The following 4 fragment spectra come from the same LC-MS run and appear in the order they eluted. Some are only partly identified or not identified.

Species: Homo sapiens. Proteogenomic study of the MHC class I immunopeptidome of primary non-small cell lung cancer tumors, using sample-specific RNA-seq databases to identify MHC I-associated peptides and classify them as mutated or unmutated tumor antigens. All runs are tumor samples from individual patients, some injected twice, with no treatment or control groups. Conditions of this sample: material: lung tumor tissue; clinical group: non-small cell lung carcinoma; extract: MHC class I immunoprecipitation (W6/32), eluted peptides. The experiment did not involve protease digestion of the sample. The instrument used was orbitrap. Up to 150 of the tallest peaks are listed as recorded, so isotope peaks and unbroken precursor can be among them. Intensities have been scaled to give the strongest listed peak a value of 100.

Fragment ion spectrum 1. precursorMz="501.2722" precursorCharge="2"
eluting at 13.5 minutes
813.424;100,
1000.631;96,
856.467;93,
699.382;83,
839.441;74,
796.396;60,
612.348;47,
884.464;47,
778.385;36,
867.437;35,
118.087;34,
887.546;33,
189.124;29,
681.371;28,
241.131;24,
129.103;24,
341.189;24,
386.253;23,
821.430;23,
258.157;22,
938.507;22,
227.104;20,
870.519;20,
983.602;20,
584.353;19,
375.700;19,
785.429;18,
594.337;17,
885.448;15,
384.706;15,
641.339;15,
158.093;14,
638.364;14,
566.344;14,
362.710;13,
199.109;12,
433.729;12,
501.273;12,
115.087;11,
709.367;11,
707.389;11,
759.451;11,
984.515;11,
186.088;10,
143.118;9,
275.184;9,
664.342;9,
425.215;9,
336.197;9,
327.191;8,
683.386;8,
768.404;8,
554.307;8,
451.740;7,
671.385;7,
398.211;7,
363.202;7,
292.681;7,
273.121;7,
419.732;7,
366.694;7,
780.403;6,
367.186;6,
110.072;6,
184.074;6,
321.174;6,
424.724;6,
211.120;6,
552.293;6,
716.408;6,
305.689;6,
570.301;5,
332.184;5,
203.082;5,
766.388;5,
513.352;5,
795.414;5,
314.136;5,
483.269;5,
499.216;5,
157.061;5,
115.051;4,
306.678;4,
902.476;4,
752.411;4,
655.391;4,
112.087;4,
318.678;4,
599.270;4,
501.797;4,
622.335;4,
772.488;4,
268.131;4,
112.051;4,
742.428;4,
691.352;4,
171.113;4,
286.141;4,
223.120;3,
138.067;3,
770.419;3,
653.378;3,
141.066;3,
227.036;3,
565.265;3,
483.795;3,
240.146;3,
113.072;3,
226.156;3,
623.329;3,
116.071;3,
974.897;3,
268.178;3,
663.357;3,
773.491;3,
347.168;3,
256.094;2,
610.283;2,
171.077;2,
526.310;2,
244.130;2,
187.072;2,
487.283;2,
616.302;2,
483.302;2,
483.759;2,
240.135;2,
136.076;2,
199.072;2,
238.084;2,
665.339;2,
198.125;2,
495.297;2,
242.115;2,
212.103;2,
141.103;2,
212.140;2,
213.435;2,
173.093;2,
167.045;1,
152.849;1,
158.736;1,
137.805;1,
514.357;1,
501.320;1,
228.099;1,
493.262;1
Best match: TRKPESNAV
Est. probability: 0.99
Other contenders: nothing close
Protein: Microtubule-associated protein 4 (MAP4, P27816)
Taxon: Homo sapiens
Fragment assignments:
| m/z | ion |
|---|---|
| 112.087 | imm. R-NH3 |
| 118.087 | y1 |
| 171.113 | y2-H2O |
| 189.124 | y2 |
| 240.146 | b2-H2O |
| 241.131 | b2-NH3 |
| 258.157 | b2 |
| 273.121 | internal SNA |
| 286.141 | y3-NH3 |
| 306.678 | b5++ |
| 314.136 | internal PES |
| 341.189 | b6-H2O++ |
| 386.253 | b3 |
| 398.211 | b7-H2O++ |
| 433.729 | b8-H2O++ |
| 483.302 | b4 |
| 499.216 | internal PESNA |
| 501.273 | prec++ |
| 584.353 | a5 |
| 594.337 | b5-H2O |
| 599.270 | y6-NH3 |
| 612.348 | b5 |
| 616.302 | y6 |
| 671.385 | a6 |
| 681.371 | b6-H2O |
| 699.382 | b6 |
| 785.429 | a7 |
| 795.414 | b7-H2O |
| 796.396 | b7-NH3 |
| 813.424 | b7 |
| 856.467 | a8 |
| 867.437 | b8-NH3 |
| 884.464 | b8 |

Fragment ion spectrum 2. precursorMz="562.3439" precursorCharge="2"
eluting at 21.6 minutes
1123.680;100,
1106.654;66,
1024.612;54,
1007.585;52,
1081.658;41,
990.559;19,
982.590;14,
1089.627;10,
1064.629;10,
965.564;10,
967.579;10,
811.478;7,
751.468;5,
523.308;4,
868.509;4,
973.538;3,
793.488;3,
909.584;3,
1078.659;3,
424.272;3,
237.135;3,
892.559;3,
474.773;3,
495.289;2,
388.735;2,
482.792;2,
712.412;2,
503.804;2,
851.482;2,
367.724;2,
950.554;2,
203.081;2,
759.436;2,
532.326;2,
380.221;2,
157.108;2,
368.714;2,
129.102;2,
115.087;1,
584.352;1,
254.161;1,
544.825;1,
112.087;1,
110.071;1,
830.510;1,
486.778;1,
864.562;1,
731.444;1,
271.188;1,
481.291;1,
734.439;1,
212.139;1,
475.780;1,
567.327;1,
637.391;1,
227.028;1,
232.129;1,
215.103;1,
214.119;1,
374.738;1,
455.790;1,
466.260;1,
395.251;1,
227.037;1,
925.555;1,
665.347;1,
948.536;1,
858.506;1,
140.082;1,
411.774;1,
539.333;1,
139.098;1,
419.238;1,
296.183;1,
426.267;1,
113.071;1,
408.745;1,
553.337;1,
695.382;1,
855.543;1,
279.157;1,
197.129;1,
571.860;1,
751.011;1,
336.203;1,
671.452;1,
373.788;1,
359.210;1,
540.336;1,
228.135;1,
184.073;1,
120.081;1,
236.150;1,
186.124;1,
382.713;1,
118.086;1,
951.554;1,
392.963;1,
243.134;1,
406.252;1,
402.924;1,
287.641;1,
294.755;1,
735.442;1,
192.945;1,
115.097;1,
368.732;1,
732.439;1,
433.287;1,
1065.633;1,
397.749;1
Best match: RRVQPRVNV
Est. probability: 0.90
Other contenders: nothing close
Protein: HLA class II histocompatibility antigen, DP beta 1 chain (HLA-DPB1, P04440)
Taxon: Homo sapiens
Fragment assignments:
| m/z | ion |
|---|---|
| 112.087 | imm. R-NH3 |
| 118.086 | y1 |
| 214.119 | y2-H2O |
| 215.103 | y2-NH3 |
| 232.129 | y2 |
| 296.183 | b2-NH3 |
| 388.735 | b6-NH3++ |
| 395.251 | b3-NH3 |
| 495.289 | b8-NH3++ |
| 503.804 | b8++ |
| 523.308 | b4-NH3 |
| 553.337 | prec-H2O++ |
| 567.327 | y5-NH3 |
| 584.352 | y5 |
| 637.391 | b5 |
| 695.382 | y6-NH3 |
| 712.412 | y6 |
| 793.488 | b6 |
| 811.478 | y7 |
| 864.562 | a7 |
| 892.559 | b7 |
| 950.554 | y8-NH3 |
| 951.554 | y8-NH3 isotope |
| 967.579 | y8 |
| 1123.680 | prec |

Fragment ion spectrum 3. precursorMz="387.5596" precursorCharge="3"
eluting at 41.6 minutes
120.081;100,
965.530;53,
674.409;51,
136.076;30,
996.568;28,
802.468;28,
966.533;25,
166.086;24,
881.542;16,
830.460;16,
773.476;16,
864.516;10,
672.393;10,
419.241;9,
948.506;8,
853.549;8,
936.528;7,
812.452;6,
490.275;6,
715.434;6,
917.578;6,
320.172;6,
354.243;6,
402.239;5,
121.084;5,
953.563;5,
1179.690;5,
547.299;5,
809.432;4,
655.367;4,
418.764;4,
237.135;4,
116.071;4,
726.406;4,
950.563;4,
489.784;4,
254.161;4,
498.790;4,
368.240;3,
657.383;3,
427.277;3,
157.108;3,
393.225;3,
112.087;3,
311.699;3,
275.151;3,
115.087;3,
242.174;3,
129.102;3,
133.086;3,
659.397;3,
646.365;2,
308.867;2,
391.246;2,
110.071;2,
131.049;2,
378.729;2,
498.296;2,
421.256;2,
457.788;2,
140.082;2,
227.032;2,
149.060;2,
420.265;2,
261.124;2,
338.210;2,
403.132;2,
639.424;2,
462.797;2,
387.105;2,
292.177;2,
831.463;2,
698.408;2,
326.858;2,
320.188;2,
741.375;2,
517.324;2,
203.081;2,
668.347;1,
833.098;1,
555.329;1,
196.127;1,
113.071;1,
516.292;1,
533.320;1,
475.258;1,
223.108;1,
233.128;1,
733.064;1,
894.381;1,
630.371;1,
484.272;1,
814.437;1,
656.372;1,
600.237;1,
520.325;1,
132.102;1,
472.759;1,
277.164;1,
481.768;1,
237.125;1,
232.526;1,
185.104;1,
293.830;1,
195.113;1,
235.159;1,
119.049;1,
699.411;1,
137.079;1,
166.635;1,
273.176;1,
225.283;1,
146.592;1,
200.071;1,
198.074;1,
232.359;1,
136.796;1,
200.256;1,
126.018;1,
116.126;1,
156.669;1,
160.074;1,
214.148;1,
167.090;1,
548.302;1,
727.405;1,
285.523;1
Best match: RRRIGLENF
Est. probability: 0.70
Other contenders: RTVTRGPRAF, probability 0.10
The fragments do not clearly separate these candidates.
Fragment assignments, taking the likeliest candidate:
| m/z | ion |
|---|---|
| 112.087 | imm. R-NH3 |
| 120.081 | imm. F |
| 121.084 | imm. F isotope |
| 157.108 | b2++ |
| 166.086 | y1 |
| 167.090 | y1 isotope |
| 235.159 | b3++ |
| 311.699 | b5-NH3++ |
| 368.240 | b6-NH3++ |
| 489.784 | b8-NH3++ |
| 498.296 | b8++ |
| 853.549 | a7 |
| 864.516 | b7-NH3 |
| 881.542 | b7 |
Another precursor seems to contribute: RYVPRASYF [z=3] - b2 320.172, b3 419.241, b4 516.292, b5 672.393, b7 830.460

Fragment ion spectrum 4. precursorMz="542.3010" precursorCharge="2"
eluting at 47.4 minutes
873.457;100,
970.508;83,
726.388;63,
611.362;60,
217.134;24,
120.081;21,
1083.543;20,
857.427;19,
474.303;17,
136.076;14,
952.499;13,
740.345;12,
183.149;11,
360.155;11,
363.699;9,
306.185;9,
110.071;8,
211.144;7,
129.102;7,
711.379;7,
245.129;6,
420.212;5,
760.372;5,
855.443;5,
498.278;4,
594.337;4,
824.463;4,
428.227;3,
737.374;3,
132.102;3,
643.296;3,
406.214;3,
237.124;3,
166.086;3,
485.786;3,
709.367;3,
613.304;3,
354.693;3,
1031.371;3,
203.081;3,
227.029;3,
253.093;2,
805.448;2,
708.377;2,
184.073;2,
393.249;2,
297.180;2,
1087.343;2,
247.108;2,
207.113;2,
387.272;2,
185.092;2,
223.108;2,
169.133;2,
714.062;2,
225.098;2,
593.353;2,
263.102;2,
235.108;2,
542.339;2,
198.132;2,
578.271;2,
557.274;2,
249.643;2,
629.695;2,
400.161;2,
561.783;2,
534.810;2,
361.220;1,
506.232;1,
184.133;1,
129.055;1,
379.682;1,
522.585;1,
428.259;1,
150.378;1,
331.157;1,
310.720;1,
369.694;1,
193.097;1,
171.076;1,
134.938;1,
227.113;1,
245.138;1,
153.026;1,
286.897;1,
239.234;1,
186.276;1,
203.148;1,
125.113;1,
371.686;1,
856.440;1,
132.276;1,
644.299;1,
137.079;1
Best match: LPFDHSRVI
Est. probability: 0.99
Other contenders: nothing close
Protein: Tyrosine-protein phosphatase non-receptor type 6 (PTPN6, P29350)
Taxon: Homo sapiens
Fragment assignments:
| m/z | ion |
|---|---|
| 110.071 | imm. H |
| 120.081 | imm. F |
| 132.102 | y1 |
| 183.149 | a2 |
| 211.144 | b2 |
| 217.134 | internal PF-CO |
| 225.098 | internal HS |
| 235.108 | internal FD-CO |
| 245.129 | internal PF |
| 253.093 | internal DH |
| 263.102 | internal FD |
| 297.180 | y5-H2O++ |
| 306.185 | y5++ |
| 354.693 | y6-H2O++ |
| 360.155 | internal PFD |
| 363.699 | y6++ |
| 387.272 | y3 |
| 400.161 | internal FDH |
| 428.227 | y7-H2O++ |
| 474.303 | y4 |
| 593.353 | y5-H2O |
| 594.337 | y5-NH3 |
| 611.362 | y5 |
| 708.377 | y6-H2O |
| 709.367 | y6-NH3 |
| 726.388 | y6 |
| 740.345 | internal PFDHSR |
| 855.443 | y7-H2O |
| 856.440 | y7-H2O isotope |
| 873.457 | y7 |
| 952.499 | b8 |
| 970.508 | y8 |